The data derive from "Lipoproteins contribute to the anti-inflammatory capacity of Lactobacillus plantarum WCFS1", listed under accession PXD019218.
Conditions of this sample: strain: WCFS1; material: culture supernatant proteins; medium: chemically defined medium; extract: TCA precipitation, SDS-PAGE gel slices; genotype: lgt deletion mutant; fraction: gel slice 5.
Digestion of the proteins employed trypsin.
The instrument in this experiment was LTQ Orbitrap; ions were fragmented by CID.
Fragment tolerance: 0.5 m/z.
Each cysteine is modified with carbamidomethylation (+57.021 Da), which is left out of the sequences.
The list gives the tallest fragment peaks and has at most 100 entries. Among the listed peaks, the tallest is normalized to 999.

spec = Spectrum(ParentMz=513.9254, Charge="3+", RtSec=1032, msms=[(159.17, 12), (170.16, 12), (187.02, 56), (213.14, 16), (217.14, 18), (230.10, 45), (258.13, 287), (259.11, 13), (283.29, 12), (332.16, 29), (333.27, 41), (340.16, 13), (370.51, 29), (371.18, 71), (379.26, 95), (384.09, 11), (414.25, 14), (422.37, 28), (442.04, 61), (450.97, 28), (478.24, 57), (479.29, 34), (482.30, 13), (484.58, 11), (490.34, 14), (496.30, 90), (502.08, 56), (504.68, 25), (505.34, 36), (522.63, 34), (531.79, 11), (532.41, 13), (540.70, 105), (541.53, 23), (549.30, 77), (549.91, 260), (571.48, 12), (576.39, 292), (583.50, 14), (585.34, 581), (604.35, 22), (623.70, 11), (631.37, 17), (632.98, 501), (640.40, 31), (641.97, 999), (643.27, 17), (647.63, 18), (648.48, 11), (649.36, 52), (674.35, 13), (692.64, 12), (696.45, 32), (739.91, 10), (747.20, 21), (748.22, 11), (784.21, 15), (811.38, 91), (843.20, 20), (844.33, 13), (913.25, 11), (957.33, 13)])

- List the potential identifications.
  AWIAGKESGGSYSAR
P(correct): 0.99

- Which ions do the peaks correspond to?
  230.10 = a2+; 258.13 = b2+; 333.27 = y3+; 371.18 = b3+; 450.97 = b9++; 478.24 = y4-H2O+; 496.30 = y4+; 540.70 = y11-H2O++; 549.91 = y11++; 576.39 = y12-H2O++; 585.34 = y12++; 604.35 = b12++; 632.98 = y13-H2O++; 640.40 = y6+; 641.97 = y13++

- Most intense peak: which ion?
  The m/z 641.97 peak is y13++, meaning the last 13 residues (IAGKESGGSYSAR), charge 2+.

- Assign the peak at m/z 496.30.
  Identity of m/z 496.30: y4+ - the last 4 residues (YSAR), charge 1+.

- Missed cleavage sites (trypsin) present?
  Missed sites: 1, after K6.